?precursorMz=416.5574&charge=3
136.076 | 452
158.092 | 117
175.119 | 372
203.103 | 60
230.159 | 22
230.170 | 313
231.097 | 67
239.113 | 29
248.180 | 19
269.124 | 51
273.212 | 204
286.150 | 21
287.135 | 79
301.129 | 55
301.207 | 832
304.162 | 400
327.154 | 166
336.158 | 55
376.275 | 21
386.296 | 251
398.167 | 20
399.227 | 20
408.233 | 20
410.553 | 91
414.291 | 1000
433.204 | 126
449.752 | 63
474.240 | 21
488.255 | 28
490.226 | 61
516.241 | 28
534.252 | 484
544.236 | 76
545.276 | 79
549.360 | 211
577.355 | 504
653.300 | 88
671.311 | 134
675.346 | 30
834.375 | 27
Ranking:
- [TMT6plex]-ALYHTEER [very high]
Mods: a TMT 6/10/11-plex tag on the N-terminus; Molecular formula: C52[13C]4H87N14[15N]O17; Share of listed intensity explained: 93%; Bonds covered: 7 of 7; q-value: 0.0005; Organism: Homo sapiens; Observed mass: 1246.650 Da; Order not shown by the fragments: none
Annotation:
b2	414.291
b1	301.207
b3	577.355
y4	534.252
imm(Y)	136.076
y2	304.162
y1	175.119
tag ion	230.170
a2	386.296
a3	549.360
a1	273.212
y5-H2O²⁺	327.154
y5	671.311
y3	433.204
y1-NH3	158.092
precursor-H2O³⁺	410.553
y5-H2O	653.300
y2-NH3	287.135
int(TE)	231.097
int(TE-CO)	203.103
y5²⁺	336.158
int(YH)	301.129
int(HT)	239.113
y4-H2O	516.241
y6	834.375
y2-H2O	286.150
b5-H2O²⁺	399.227
b5²⁺	408.233

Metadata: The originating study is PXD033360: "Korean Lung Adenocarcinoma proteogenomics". Organism(s): Homo sapiens. Experimental condition: material: lung tissue; clinical group: never-smoker lung adenocarcinoma without EGFR or ALK alteration; extract: tryptic peptides, high-pH reversed-phase fraction, global proteome; fraction: 8. The protease used was trypsin. The spectra come from Q Exactive, and fragmentation was by HCD.